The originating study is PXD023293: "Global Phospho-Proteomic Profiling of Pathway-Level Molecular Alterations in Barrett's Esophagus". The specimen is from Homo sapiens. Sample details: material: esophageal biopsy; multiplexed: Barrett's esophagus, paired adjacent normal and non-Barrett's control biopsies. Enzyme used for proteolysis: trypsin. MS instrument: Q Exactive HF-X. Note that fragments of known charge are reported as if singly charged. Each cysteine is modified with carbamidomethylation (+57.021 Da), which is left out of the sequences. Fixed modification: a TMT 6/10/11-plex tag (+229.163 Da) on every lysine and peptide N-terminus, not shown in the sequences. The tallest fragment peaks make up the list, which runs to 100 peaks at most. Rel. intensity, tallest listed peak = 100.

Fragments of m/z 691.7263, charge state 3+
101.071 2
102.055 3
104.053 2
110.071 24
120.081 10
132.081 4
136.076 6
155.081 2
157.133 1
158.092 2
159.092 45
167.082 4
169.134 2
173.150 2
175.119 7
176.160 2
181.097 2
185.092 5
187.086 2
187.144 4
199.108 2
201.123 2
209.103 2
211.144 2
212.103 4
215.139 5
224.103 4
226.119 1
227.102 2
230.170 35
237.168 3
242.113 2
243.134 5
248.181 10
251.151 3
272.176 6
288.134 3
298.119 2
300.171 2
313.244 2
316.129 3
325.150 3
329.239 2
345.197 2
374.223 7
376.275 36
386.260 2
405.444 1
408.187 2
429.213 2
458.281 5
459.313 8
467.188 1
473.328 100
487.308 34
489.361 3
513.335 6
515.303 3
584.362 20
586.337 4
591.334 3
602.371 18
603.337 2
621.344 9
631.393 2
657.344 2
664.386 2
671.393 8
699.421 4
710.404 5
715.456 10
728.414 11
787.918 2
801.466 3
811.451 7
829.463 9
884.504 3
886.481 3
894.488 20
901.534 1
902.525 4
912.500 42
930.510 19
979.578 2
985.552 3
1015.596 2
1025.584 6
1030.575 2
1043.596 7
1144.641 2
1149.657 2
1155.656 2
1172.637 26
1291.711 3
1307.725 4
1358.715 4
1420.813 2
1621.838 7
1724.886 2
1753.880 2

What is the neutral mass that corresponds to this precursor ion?
Computed: 2072.157 Da. Method: (m/z − 1.00728) × 3.

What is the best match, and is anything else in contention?
  GSLPSGTTIEWLEPK (confidence 99%)

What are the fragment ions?
E immonium 102.055
W immonium 159.092
int. PS-H2O 167.082
int. PS 185.092
int. TI-CO 187.144
int. EP-CO 199.108
int. SL 201.123
int. LP 211.144
int. TI 215.139
int. PSG-H2O 224.103
int. EP 227.102
intact tag 230.170
y2++ 237.168
int. PSG 242.113
int. IE 243.134
int. WL-CO 272.176
int. EW-CO 288.134
int. EW-H2O 298.119
int. WL 300.171
int. EW 316.129
b2+ 374.223
y1+ 376.275
int. IEW 429.213
a3+ 459.313
y2+ 473.328
b3+ 487.308
b4+ 584.362
y3+ 602.371
b5+ 671.393
b6-H2O+ 710.404
y4+ 715.456
b6+ 728.414
a7+ 801.466
b7-H2O+ 811.451
b7+ 829.463
y5-NH3+ 884.504
y5+ 901.534
b8-H2O+ 912.500
b8+ 930.510
a9+ 1015.596
b9-H2O+ 1025.584
y6+ 1030.575
b9+ 1043.596
a10+ 1144.641
b10+ 1172.637
b11+ 1358.715

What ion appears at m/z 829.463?
The peak at m/z 829.463 comes from b7+, that is, the first 7 residues (GSLPSGT), charge 1+.

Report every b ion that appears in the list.
b2, b3, b4, b5, b6, b7, b8, b9, b10 and b11.

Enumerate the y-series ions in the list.
y1, y2, y3, y4, y5 and y6.